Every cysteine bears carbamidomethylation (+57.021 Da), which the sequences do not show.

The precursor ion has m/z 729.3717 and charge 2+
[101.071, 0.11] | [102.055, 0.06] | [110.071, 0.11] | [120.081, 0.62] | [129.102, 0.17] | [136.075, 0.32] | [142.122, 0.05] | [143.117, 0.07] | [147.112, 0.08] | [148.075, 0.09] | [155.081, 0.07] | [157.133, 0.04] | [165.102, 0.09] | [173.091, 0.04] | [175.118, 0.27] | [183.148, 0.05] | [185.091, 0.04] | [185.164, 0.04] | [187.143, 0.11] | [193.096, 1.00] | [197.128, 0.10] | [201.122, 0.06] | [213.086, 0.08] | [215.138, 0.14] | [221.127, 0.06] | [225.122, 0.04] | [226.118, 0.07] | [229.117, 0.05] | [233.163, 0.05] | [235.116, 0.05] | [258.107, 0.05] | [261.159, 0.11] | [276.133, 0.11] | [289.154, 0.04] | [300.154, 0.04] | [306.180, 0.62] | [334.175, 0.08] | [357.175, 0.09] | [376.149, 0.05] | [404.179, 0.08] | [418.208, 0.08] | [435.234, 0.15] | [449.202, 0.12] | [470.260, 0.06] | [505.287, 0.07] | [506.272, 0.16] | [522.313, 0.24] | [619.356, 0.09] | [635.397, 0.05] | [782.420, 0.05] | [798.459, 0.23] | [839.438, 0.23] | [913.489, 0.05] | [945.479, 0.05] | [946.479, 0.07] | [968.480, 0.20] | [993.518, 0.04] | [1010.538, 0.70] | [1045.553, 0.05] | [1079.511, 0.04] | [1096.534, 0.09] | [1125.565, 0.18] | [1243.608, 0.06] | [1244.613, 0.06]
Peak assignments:
  175.12 y_1
  435.23 y_3
  506.27 y_4
  619.36 y_5
  782.42 y_6
  839.44 y_7
  968.48 y_8
  1096.53 y_9
  1243.61 y_10
  215.14 b_2
  418.21 y_3-NH3
  1079.51 y_9-NH3
  197.13 b_2-H2O
  187.14 a_2
  334.18 int(GYL)
  101.07 immonium Q
  102.06 immonium E
  120.08 immonium F
  136.08 immonium Y
  1244.61 y_10 isotope
What it could be:
1. LTFQEGYLAPYR - confident, 99%
Mods: none
Elemental formula: C69H100N16O19
Monoisotopic mass: 1456.7351 Da
Precursor error: -4.3 ppm
Bonds covered: 9 of 11

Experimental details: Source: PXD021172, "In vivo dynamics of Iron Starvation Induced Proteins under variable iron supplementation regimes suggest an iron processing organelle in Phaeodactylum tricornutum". The specimen is from Phaeodactylum tricornutum. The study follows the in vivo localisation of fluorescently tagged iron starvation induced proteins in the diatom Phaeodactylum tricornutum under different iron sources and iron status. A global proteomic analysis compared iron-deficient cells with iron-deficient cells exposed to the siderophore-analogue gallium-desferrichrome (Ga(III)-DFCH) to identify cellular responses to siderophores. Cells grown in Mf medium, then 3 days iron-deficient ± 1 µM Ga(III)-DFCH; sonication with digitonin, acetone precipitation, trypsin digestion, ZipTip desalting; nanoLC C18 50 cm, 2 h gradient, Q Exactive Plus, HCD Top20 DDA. Conditions of this sample: material: cells. The protease used was trypsin. Instrument | Q Exactive Plus.